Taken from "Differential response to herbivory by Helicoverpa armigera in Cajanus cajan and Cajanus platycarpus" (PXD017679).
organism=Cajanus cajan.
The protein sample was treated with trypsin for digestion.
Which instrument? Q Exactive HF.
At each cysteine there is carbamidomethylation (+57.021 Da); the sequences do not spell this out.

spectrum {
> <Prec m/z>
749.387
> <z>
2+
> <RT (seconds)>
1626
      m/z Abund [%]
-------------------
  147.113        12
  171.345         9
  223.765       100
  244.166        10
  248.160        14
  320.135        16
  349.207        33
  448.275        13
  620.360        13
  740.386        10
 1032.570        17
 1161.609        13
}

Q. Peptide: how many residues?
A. It contains 14 residues.

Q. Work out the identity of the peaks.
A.
y1	147.113
y2	248.160
y3	349.207
y4	448.275
y6	620.360
y10	1032.570
y11	1161.609
b3-NH3	320.135
precursor-H2O++	740.386

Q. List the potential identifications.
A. QAHEANQVTAVTTK (high, 99%)

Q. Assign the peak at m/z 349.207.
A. m/z 349.207: y3, the last 3 residues (TTK), charge 1+.